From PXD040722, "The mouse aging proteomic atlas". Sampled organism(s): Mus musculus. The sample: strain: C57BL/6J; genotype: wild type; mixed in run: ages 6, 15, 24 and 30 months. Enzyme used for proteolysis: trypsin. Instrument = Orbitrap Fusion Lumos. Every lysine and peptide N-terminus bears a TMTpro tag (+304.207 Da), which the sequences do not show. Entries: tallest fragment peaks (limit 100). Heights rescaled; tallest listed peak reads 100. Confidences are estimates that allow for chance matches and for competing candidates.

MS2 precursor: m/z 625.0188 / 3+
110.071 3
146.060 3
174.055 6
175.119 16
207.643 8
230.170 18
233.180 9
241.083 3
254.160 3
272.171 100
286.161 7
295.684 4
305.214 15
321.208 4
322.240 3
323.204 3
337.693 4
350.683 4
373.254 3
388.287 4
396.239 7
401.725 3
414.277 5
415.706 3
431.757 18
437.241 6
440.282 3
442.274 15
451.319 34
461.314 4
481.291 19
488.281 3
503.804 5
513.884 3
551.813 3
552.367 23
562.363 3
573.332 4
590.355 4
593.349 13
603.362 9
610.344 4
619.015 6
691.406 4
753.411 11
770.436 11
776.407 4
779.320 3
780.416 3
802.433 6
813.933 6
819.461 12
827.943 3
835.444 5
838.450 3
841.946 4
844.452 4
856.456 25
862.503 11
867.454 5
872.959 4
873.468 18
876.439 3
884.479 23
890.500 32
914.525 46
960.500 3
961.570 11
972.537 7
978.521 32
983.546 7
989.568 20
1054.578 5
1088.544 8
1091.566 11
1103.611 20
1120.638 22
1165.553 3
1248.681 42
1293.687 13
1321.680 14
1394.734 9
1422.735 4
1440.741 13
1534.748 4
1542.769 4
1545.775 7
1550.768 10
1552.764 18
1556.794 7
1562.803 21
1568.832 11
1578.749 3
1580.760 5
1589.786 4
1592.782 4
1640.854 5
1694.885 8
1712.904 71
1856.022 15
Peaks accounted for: 295.684 b2 2+ | 305.214 whole tag | 337.693 b3-NH3 2+ | 401.725 b4-NH3 2+ | 437.241 b5-NH3 2+ | 451.319 y1 | 461.314 b1 | 552.367 y2 | 562.363 a2 | 573.332 b2-NH3 | 590.355 b2 | 619.015 p-H2O 3+ | 691.406 b3 | 753.411 y3-NH3 | 770.436 y3 | 802.433 b4-NH3 | 819.461 b4 | 862.503 a5 | 867.454 y4-NH3 | 873.468 b5-NH3 | 884.479 y4 | 890.500 b5 | 961.570 a6 | 972.537 b6-NH3 | 983.546 y5 | 989.568 b6 | 1054.578 y6 | 1103.611 b7 | 1293.687 a8 | 1321.680 b8 | 1394.734 a9 | 1422.735 b9
ID: RETQAVNW(diox)TK
Match confidence: 0.90
Mods: dioxidation on W8
Molecular formula: C69[13C]14H135N19[15N]4O25
Calculated monoisotopic mass: 1872.0351 Da
Precursor error: -0.3 ppm
Bonds covered: 9 of 9
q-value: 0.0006
Species: Mus musculus
Residues whose order the peaks leave open: none